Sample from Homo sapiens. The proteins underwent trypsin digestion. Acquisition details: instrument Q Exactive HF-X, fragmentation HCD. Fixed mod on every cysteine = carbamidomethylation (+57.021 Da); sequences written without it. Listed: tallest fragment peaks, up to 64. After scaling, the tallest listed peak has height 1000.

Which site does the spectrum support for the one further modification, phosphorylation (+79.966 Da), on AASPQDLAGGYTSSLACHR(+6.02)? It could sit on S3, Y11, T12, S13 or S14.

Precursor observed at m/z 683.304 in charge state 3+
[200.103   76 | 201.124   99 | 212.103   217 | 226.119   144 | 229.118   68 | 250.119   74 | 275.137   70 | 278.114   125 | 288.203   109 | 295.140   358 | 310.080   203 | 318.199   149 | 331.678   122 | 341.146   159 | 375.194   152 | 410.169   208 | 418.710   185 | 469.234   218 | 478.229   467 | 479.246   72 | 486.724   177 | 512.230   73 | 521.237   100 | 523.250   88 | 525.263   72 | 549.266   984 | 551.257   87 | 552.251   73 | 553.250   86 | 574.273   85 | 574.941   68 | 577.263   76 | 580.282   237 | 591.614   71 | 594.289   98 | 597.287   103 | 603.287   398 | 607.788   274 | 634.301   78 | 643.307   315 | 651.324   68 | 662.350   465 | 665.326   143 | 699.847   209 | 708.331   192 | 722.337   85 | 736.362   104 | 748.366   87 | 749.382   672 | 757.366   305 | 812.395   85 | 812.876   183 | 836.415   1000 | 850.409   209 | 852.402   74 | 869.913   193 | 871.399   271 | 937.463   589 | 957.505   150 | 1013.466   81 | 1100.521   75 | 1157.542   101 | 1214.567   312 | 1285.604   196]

So it is S3: AAS(+79.97)PQDLAGGYTSSLACHR(+6.02). S3 accounts for y12++ at 643.307, y14++ at 757.366 and y11+ at 1214.567, which Y11 cannot do. y12++ at 643.307, y8+ at 937.463 and y11+ at 1214.567: consistent with S3, not with T12. The assignment to S3 agrees with y12++ at 643.307, y7+ at 836.415 and y8+ at 937.463, while the assignment to S13 does not.

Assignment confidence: high
Ions assigned:
201.124  int(SL)
212.103  b3-H3PO4+
226.119  int(PQ)
229.118  int(DL)
275.137  y4++
278.114  int(GGY)
310.080  b3+
318.199  y2+
331.678  y5++
341.146  int(PQD)
375.194  y6++
418.710  y7++
469.234  y8++
478.229  y3+
525.263  int(PQDLA)
549.266  y4+
580.282  y16+++
607.788  y11++
634.301  y12-H2O++
643.307  y12++
662.350  y5+
665.326  b7-H3PO4+
699.847  y13++
736.362  b8-H3PO4+
749.382  y6+
757.366  y14++
812.876  y15-NH3++
836.415  y7+
850.409  b10-H3PO4+
869.913  y16++
937.463  y8+
1013.466  b11-H3PO4+
1100.521  y9+
1157.542  y10+
1214.567  y11+
1285.604  y12+